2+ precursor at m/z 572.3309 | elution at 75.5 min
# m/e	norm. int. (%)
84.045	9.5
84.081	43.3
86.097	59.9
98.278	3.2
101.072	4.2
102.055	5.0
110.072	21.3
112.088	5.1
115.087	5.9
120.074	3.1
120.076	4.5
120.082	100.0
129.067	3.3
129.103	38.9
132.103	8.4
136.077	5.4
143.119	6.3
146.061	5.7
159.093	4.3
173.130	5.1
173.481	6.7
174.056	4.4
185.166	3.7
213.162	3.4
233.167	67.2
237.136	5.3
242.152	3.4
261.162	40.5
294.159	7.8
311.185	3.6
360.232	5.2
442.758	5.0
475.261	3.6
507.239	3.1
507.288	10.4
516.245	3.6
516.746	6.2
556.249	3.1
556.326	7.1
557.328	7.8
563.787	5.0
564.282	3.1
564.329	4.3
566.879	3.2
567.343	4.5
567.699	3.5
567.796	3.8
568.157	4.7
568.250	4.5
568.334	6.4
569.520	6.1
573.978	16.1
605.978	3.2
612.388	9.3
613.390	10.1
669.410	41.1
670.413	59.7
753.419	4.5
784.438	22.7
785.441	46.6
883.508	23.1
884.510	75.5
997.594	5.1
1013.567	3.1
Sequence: FLVDGPRVQL
Certainty: 99%
Mods: none | Formula: C53H86N14O14 | Explained intensity: 59% | Bonds covered: 7 of 9 | Protein: Zinc finger SWIM domain-containing protein 1 (ZSWIM1, Q9BR11) | Location: 95-104 | Taxon: Homo sapiens | Observed mass: 1142.647 Da | Residues the ladder does not order: F1-L2, P6-R7
Fragment ions:
  132.103 y1
  612.388 y5
  669.410 y6
  784.438 y7
  883.508 y8
  261.162 b2
  360.232 b3
  475.261 b4
  785.441 b7
  884.510 b8
  442.758 b8^2
  242.152 y2-H2O
  233.167 a2
  185.166 internal LV-CO
  213.162 internal LV
  311.185 internal GPR
  84.045 immonium Q-NH3
  86.097 immonium L/I
  101.072 immonium Q
  112.088 immonium R-NH3
  120.082 immonium F

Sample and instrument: Species: Homo sapiens. Recorded for this sample: run type: fraction series; strain: SK-N-MC expressing HLA-A*02:01; material: cells; health: Ewing sarcoma; treatment: interferon gamma; dose: 100 IU/mL; time: 24 h; extract: HLA class I peptides (bb7.2 immunoprecipitation); fraction: 5. Proteolytic digestion was not part of the sample preparation. Tandem mass spectra were obtained on Orbitrap Fusion by means of HCD fragmentation.